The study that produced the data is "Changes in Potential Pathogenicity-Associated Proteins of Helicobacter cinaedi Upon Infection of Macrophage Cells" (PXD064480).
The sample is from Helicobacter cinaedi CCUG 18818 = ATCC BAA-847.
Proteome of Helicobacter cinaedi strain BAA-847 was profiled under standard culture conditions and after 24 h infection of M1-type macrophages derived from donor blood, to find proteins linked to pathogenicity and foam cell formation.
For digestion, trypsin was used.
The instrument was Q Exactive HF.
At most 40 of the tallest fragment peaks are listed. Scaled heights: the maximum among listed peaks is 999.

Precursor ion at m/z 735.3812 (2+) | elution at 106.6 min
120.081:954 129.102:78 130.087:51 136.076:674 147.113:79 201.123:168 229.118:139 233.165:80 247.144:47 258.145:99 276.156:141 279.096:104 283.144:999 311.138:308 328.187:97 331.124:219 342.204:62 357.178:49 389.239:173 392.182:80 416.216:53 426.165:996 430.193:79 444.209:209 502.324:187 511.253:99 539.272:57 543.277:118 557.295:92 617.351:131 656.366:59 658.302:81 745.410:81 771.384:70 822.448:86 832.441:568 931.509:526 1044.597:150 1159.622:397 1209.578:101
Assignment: FYDIVSQDLIEK [99%]
Chemical formula: C68H104N14O22
Calculated monoisotopic mass: 1468.7450 Da
Precursor mass error: +2.0 ppm
Precursor neutral mass: 1468.748 Da
Ions assigned: 120.081 immonium F, 129.102 y1-H2O, 130.087 y1-NH3, 136.076 immonium Y, 147.113 y1, 201.123 internal DI-CO, 229.118 internal DI, 258.145 y2-H2O, 276.156 y2, 279.096 internal YD, 283.144 a2, 311.138 b2, 328.187 internal DIV, 331.124 internal SQD, 342.204 internal DLI, 357.178 internal QDL, 389.239 y3, 392.182 internal YDI, 426.165 b3, 430.193 internal VSQD, 444.209 internal SQDL, 502.324 y4, 617.351 y5, 745.410 y6, 832.441 y7, 931.509 y8, 1044.597 y9, 1159.622 y10